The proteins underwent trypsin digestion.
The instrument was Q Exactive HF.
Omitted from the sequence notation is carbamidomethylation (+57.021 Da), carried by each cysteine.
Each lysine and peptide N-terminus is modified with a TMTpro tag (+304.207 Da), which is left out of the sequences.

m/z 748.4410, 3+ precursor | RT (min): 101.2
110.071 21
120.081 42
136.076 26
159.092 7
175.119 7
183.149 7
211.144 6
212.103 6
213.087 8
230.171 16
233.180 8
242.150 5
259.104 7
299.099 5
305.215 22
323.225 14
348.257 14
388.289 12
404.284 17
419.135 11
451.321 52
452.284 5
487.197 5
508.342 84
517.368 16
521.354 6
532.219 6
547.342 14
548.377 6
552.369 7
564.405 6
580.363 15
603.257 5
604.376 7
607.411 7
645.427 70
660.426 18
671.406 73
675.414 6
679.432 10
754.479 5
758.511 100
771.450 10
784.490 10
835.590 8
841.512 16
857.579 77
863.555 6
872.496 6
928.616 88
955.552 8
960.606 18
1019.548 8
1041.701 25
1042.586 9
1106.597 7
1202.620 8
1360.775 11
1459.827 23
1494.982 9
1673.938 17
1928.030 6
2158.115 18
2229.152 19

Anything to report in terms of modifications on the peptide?
Nope.

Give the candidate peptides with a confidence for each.
  VLQIVAICSNGLYGK 0.99

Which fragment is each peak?
451.321: y1
508.342: y2
671.406: y3
784.490: y4
841.512: y5
955.552: y6
1042.586: y7
1202.620: y8
404.284: b1
517.368: b2
645.427: b3
758.511: b4
857.579: b5
928.616: b6
1041.701: b7
1459.827: b11
242.150: internal LQ
259.104: internal SNG
419.135: internal CSNG
136.076: imm Y
305.215: cleaved tag

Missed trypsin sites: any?
No site was missed.

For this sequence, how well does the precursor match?
The computed m/z is 748.4408; the error is therefore +0.3 ppm.

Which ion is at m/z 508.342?
You are looking at y2 at m/z 508.342, which corresponds to the last 2 residues (GK), charge 1+.

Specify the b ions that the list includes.
b1, b2, b3, b4, b5, b6, b7 and b11.